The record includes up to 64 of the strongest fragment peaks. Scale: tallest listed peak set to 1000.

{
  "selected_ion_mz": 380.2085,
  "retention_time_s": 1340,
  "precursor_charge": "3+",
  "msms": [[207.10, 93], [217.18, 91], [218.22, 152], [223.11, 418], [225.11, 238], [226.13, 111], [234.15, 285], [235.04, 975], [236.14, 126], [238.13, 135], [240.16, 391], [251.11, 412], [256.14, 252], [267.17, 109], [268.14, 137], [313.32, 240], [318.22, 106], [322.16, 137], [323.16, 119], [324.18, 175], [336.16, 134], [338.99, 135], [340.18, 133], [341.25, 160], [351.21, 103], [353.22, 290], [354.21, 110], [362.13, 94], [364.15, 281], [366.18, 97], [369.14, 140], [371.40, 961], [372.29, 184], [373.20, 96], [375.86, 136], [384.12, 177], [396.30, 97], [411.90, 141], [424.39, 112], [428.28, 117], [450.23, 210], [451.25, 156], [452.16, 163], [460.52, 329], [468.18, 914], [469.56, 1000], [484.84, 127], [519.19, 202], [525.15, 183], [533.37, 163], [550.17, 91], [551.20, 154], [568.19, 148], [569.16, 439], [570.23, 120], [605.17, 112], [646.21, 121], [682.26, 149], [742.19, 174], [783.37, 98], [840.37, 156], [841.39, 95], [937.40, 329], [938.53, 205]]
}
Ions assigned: [(218.22, "y2"), (256.14, "a3"), (371.40, "y6^2+"), (428.28, "y7^2+"), (484.84, "y8^2+"), (605.17, "y5"), (742.19, "y6")]
ID: AVLLHEEEAK
Chance of being right: 0.90
PTMs: none
Formula: C50H83N13O17
Theoretical neutral mass: 1137.6030 Da
Mass error: +0.6 ppm
Intensity explained: 13%
Cleavages seen: 5 of 9
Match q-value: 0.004
From protein: Plipastatin synthase subunit D (ppsD, P94459)
Order taken from the database: A1-V2, A9-K10

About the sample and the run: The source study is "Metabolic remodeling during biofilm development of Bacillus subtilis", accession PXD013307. In terms of species, the sample is from Bacillus subtilis subsp. subtilis NCIB 3610 = ATCC 6051 = DSM 10. Conditions of this sample: strain: NCIB 3610; material: pellicle biofilm cells; time: 28 h. Protein cleavage by trypsin. Precursor fragmentation: HCD. Fragment masses are of low resolution, good to about 0.5 m/z.